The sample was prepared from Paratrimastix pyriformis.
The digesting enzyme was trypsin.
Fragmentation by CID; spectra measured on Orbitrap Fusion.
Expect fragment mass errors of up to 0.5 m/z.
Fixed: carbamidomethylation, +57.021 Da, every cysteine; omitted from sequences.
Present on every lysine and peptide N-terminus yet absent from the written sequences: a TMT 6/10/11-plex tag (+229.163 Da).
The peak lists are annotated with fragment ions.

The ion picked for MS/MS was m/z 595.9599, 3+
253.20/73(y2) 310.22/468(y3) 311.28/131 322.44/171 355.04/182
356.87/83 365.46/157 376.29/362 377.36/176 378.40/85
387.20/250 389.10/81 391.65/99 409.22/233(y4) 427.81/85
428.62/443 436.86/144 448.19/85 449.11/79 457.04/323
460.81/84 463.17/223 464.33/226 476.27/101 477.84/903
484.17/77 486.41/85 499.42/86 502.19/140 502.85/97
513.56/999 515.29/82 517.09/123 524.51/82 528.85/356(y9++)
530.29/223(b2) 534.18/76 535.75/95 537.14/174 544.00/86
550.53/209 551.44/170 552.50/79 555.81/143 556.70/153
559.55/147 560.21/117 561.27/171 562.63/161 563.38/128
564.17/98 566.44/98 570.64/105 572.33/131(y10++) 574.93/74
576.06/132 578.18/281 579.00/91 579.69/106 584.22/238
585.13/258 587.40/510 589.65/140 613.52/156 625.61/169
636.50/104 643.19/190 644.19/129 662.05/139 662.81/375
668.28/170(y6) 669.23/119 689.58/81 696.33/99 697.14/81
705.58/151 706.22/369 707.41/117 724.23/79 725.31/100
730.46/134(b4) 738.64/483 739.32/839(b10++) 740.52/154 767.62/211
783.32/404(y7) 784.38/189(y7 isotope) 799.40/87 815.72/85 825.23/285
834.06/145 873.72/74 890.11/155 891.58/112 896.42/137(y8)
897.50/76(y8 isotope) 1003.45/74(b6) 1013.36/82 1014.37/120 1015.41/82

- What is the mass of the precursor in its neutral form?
  Result 1784.858 Da; calc: (m/z − 1.00728) × 3.

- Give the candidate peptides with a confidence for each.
  NWLSCIDMQVGPH, probability 0.99

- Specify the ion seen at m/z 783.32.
  The signal at m/z 783.32 is annotated y7: the last 7 residues (DMQVGPH), charge 1+.

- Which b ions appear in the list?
  b2, b4, b6 and b10.

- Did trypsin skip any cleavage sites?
  Missed sites: 0.

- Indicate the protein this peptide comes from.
  Hect e3 ubiquitin (PAPYR_1163, A0ABQ8UUA3), residues 413 to 425; number of other genes with the same peptide: 1.